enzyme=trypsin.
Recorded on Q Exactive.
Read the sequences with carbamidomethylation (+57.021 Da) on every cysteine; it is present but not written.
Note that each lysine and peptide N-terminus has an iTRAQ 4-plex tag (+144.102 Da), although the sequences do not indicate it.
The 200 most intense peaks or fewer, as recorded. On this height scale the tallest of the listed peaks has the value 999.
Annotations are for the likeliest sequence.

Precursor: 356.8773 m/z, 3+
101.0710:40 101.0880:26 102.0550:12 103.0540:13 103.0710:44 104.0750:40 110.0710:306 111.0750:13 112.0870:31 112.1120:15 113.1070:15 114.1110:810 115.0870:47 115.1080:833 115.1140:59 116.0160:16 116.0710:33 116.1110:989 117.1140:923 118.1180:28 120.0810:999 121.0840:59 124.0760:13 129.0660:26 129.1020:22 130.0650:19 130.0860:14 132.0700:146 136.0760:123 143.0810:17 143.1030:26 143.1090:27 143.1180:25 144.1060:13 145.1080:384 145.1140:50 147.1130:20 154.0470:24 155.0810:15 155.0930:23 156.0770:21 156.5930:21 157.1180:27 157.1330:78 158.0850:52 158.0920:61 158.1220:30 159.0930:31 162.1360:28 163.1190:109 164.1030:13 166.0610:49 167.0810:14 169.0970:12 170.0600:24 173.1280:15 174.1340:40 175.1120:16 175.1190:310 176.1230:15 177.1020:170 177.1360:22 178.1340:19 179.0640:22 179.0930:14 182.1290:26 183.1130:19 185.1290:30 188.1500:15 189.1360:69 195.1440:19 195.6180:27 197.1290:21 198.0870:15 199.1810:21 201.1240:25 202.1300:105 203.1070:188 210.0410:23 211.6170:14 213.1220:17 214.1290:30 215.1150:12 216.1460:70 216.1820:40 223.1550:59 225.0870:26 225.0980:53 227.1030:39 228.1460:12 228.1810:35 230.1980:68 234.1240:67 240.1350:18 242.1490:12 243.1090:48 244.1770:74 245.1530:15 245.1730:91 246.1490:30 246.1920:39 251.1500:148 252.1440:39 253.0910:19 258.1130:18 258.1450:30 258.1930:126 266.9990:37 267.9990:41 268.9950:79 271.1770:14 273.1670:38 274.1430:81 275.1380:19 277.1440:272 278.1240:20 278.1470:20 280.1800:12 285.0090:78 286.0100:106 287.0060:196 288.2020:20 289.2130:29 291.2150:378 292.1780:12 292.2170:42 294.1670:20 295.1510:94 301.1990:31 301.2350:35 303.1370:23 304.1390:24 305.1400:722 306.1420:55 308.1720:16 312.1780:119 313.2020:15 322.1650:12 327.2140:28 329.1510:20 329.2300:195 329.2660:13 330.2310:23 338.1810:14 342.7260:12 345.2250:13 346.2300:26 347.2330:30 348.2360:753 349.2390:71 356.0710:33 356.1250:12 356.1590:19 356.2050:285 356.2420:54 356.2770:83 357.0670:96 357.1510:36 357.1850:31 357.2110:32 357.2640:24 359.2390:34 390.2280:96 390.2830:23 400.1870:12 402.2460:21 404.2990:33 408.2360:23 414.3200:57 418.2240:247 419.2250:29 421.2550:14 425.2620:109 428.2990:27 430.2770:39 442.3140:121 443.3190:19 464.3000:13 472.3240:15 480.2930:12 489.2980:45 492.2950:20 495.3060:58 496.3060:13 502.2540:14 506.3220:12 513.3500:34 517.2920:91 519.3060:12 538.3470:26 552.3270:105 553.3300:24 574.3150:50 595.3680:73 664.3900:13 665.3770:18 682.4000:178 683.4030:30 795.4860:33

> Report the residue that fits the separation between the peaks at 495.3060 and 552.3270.
The distance between the peaks is 57.0210, which fits the residue mass of glycine (G), 57.0215.

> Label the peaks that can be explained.
291.2150 y1, 348.2360 y2, 495.3060 y3, 552.3270 y4, 305.1400 b1, 418.2240 b2, 517.2920 b3, 574.3150 b4, 277.1440 a1, 390.2280 a2, 489.2980 a3, 120.0810 imm(F), 145.1080 tag ion, 114.1110 tag reporter, 115.1080 tag reporter, 115.1140 tag reporter, 116.1110 tag reporter, 117.1140 tag reporter, 118.1180 tag reporter M+1, 121.0840 imm(F) M+1, 278.1470 a1 M+1, 292.2170 y1 M+1, 306.1420 b1 M+1, 349.2390 y2 M+1, 419.2250 b2 M+1, 496.3060 y3 M+1, 553.3300 y4 M+1

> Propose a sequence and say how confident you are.
CLVGFGK (confidence 90%)

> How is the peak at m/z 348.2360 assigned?
m/z: 348.2360 | Ion: y2 | Description: the last 2 residues (GK), charge 1+

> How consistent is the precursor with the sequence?
The calculated value is m/z 356.8753, and the resulting error is +5.6 ppm.

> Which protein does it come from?
Beta-defensin (Defb23, Q30KP0), residues 27 to 33.

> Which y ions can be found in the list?
y1, y2, y3 and y4.